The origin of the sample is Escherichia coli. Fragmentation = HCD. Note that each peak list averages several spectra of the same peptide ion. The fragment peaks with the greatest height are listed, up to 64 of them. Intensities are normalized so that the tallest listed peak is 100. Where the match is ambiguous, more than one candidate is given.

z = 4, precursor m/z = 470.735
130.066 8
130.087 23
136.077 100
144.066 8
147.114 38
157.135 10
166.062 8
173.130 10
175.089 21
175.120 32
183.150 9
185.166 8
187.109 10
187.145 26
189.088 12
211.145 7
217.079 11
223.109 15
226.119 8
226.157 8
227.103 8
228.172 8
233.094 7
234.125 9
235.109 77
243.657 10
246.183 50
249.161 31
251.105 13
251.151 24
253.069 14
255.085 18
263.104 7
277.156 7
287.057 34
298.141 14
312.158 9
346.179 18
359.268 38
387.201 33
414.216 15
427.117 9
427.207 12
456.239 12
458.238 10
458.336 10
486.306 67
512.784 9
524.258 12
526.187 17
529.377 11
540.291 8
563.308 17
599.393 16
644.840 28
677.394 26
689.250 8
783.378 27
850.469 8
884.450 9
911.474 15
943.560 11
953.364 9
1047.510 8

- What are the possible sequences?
  DFDTIYTLKNELHDR
Assignment confidence: 99%

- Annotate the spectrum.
  imm. Y = 136.08; a2 = 235.11; y1 = 175.12; y10++ = 644.84; y6 = 783.38; y9++ = 563.31; y7 = 911.47; y3 = 427.21; y7++ = 456.24; y8++ = 512.78; y4 = 540.29; b2 = 263.10

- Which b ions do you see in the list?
  b2.

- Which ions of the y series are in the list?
  y1, y3, y4, y6, y7, y8, y9 and y10.